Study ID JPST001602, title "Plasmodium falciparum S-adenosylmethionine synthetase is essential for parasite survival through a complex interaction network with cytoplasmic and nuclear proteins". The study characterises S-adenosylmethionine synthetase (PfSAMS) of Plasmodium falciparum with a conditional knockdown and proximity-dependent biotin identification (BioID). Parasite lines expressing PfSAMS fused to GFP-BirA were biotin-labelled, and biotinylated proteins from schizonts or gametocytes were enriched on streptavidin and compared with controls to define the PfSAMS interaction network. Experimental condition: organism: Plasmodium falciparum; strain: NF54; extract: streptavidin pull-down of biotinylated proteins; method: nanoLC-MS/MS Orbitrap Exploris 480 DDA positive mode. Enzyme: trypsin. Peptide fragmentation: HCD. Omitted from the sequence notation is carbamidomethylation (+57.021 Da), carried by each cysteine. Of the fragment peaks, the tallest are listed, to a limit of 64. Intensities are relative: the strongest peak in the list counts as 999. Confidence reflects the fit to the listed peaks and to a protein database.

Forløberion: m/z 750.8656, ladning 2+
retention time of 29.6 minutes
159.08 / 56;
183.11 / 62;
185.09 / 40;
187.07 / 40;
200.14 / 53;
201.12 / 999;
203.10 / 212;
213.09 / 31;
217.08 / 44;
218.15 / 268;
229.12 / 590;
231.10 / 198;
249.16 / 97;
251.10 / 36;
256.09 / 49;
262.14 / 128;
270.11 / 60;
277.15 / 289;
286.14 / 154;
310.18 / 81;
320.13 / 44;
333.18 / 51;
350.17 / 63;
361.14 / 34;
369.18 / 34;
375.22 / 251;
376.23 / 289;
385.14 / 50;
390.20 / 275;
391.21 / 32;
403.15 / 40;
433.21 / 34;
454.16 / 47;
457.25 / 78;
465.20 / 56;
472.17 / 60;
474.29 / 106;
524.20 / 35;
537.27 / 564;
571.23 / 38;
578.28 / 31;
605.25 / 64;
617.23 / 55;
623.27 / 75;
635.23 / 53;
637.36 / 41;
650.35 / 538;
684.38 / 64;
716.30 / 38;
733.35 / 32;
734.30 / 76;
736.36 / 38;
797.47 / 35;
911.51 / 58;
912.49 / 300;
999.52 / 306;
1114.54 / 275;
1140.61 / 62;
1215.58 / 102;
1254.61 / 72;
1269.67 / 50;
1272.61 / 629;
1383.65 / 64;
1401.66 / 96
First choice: VEGTDSYVIFGDAK
P(correct): 99%
Modified residues: none; Chemical formula: C67H101N15O24; Theoretical neutral mass: 1499.7144 Da; Precursor error: +1.5 ppm; Share of listed intensity explained: 69%; Bonds covered: 11 of 13; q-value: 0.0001; Residues the ladder does not order: Y7-V8, A13-K14
Peak annotations:
159.08 internal GT
187.07 internal EG
200.14 y2-H2O
201.12 a2
217.08 internal TD
218.15 y2
229.12 b2
251.10 internal SY
286.14 b3
320.13 internal FGD
333.18 y3
350.17 internal SYV
361.14 internal GTDS
369.18 b4-H2O
376.23 internal YVI
390.20 y4
433.21 internal IFGD
537.27 y5
650.35 y6
734.30 b7-H2O
912.49 y8
999.52 y9
1114.54 y10
1215.58 y11
1254.61 y12-H2O
1272.61 y12
1383.65 y13-H2O
1401.66 y13
Probably mixed in: TEETQNLNLFYK (2+), giving b2 231.10, y2 310.18, y3 457.25, y5 684.38, y7 911.51, y9 1140.61